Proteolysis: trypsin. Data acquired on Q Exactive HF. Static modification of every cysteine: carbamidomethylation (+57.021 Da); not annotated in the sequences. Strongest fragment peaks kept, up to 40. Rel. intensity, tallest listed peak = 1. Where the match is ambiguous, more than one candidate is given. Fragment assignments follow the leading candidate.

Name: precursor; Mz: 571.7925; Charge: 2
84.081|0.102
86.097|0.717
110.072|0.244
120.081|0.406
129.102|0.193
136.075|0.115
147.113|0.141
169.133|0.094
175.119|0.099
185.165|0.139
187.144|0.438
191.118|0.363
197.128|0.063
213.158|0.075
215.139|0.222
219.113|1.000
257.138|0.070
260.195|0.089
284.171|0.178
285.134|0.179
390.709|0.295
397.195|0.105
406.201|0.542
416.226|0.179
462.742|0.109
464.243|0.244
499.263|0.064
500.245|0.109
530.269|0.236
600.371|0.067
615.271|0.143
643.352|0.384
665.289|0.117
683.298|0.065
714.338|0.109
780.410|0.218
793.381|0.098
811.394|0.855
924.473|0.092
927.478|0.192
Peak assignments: immonium K-NH3 = 84.08 | immonium L/I = 86.10 | immonium H = 110.07 | immonium F = 120.08 | y(1)-H2O = 129.10 | y(1) = 147.11 | internal PV-CO = 169.13 | a(2) = 191.12 | internal PV = 197.13 | b(2) = 219.11 | y(2) = 284.17 | y(7)-H2O++ = 397.20 | y(7)++ = 406.20 | y(8)++ = 462.74 | y(4) = 500.25 | y(5) = 615.27 | internal PVDSEH = 665.29 | y(6) = 714.34 | y(7)-H2O = 793.38 | y(7) = 811.39 | y(8) = 924.47
Best candidate: FALPVDSEHK
Confidence in the match: 90%
Monoisotopic mass: 1141.5768 Da
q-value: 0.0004
Precursor neutral mass: 1141.570 Da
Order taken from the database: F1-A2, S7-E8